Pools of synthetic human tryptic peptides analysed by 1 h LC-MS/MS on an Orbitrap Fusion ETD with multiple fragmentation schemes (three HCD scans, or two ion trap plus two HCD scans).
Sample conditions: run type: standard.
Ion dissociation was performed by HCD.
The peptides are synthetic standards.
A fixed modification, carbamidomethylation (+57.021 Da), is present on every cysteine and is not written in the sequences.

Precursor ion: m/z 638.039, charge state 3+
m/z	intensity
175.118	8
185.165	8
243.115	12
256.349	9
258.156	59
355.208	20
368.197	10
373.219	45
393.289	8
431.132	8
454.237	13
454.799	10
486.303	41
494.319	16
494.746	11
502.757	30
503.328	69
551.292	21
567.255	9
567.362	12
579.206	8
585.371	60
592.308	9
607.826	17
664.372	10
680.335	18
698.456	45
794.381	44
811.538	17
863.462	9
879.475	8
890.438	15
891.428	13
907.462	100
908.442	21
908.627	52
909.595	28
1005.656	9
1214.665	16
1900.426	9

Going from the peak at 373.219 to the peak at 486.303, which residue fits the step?
The residue mass of leucine or isoleucine (L/I) is 113.084, which matches the gap of 113.084.

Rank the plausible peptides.
DSLNHLNLPPLLVLPTR
Chance of being right: 99%
Other contenders: n/a

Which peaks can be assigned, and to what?
175.118 = y1, 373.219 = y3, 486.303 = y4, 585.371 = y5, 698.456 = y6, 811.538 = y7, 454.799 = y8²⁺, 1005.656 = y9, 503.328 = y9²⁺, 567.255 = b5, 680.335 = b6, 794.381 = b7, 907.462 = b8, 454.237 = b8²⁺, 502.757 = b9²⁺, 551.292 = b10²⁺, 1214.665 = b11, 607.826 = b11²⁺, 664.372 = b12²⁺, 258.156 = y2-H2O, 355.208 = y3-H2O, 567.362 = y5-H2O, 494.319 = y9-H2O²⁺, 890.438 = b8-NH3

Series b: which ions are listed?
b5, b6, b7, b8, b9, b10, b11 and b12.

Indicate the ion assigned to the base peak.
m/z 907.462 is identified as b8, representing the first 8 residues (DSLNHLNL), charge 1+.

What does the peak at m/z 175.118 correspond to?
The peak at m/z 175.118 comes from y1, that is, the last residue (R), charge 1+.